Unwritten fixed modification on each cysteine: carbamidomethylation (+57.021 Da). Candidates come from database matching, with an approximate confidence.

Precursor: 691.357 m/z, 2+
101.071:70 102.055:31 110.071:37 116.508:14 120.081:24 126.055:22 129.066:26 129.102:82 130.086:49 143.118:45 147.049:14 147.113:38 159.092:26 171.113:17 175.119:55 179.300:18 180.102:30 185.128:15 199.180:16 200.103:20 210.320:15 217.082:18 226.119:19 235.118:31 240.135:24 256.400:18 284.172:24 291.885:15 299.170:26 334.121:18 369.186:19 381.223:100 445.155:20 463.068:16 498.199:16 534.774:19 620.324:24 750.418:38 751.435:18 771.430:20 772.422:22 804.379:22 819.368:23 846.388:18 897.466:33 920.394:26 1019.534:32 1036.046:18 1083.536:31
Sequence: VAQWM[Oxidation]IQQPHK 0.99
Calculated monoisotopic mass: 1380.6972 Da
Matched intensity: 49%
Backbone bonds with an ion: 7 of 10
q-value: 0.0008
Protein match: Adenosine kinase (ADK, P55263)
Organism: Homo sapiens
Observed mass: 1380.699 Da
Residues whose order the peaks leave open: V1-A2, I6-Q8
Assigned peaks: immonium Q (101.071), immonium H (110.071), y1-H2O (129.102), y1-NH3 (130.086), a2 (143.118), y1 (147.113), immonium W (159.092), b2 (171.113), y2 (284.172), b3 (299.170), y3 (381.223), y5-NH3 (620.324), y6 (750.418), y7 (897.466), y8-CH4SO (1019.534), y8 (1083.536)

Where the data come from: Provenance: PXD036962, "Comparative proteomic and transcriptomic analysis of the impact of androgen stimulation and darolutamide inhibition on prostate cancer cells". Species sampled: Homo sapiens. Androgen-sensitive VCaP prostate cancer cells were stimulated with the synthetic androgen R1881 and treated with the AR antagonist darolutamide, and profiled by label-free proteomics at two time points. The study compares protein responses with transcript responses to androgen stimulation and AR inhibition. Sample conditions: strain: VCaP; material: prostate cancer cell line. Digest: trypsin. Instrument: Q Exactive Plus; fragmentation: HCD.